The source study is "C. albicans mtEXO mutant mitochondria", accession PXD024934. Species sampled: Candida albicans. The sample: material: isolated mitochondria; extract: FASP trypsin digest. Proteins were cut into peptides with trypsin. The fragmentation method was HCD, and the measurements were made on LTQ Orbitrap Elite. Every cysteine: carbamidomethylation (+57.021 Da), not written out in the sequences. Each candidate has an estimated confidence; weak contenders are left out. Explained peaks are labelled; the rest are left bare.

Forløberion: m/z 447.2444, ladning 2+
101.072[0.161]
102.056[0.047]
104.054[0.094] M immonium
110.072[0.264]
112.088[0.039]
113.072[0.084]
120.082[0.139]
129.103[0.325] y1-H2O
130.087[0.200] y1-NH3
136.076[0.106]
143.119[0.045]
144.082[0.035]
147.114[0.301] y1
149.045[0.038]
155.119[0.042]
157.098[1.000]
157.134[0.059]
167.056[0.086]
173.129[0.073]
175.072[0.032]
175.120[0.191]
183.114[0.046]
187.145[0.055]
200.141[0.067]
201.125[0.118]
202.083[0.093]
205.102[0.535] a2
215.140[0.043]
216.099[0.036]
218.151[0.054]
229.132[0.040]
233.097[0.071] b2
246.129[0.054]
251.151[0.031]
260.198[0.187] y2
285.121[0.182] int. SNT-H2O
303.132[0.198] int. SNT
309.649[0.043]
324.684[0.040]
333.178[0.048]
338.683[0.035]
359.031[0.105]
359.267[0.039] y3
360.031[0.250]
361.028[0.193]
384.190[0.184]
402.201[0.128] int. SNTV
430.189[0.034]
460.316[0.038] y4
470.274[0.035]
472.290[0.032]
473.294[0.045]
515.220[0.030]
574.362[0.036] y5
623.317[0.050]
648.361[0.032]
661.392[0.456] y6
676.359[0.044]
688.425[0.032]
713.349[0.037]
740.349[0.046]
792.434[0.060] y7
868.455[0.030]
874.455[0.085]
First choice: TMSNTVIK (confidence 0.99)
Mass error: +6.1 ppm | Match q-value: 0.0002 | From protein: I-AAA protease (YME1, A0A1D8PME0)